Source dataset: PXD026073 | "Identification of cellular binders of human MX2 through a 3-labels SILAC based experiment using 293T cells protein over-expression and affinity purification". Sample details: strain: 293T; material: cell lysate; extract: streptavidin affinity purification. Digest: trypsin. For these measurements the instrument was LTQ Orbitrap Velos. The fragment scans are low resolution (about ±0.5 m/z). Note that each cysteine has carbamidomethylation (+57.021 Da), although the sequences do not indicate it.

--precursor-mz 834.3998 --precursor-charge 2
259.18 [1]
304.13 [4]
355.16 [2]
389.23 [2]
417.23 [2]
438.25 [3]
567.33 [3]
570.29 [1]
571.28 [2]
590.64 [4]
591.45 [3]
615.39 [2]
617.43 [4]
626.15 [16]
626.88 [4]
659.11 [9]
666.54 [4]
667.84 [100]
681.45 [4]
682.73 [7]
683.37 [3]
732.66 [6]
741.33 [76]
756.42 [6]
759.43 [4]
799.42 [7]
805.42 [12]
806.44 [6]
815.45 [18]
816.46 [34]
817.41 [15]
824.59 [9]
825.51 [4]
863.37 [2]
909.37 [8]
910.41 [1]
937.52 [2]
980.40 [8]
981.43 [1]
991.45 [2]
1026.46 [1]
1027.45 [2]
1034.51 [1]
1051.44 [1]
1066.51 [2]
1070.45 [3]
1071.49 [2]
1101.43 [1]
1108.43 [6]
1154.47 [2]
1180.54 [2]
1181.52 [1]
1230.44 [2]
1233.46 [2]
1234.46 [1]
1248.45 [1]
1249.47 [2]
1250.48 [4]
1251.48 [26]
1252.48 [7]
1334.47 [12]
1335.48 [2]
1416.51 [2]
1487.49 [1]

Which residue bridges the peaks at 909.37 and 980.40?
It works out to 71.03, which fits alanine (A) (residue mass 71.04).

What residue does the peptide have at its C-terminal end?
Residue: arginine (R).

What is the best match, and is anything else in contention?
SVFPEQANNNEWAR[+6.0201]
Confidence in the match: 99%
Alternatives: none found

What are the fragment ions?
{"438.25": "y3", "567.33": "y4", "659.11": "y11-H2O 2+ or y11-NH3 2+", "667.84": "y11 2+", "681.45": "y5", "741.33": "y12 2+ or b7-H2O", "759.43": "b7", "909.37": "y7", "910.41": "y7 M+1", "980.40": "y8", "981.43": "y8 M+1", "1101.43": "b10", "1108.43": "y9", "1230.44": "b11", "1334.47": "y11", "1335.48": "y11 M+1", "1416.51": "b12"}

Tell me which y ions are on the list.
y3, y4, y5, y7, y8, y9 and y11.

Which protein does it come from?
26S proteasome non-ATPase regulatory subunit 3 (PSMD3, O43242), residues 274 to 287.

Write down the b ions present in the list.
b7, b10, b11 and b12.

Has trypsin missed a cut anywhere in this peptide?
No.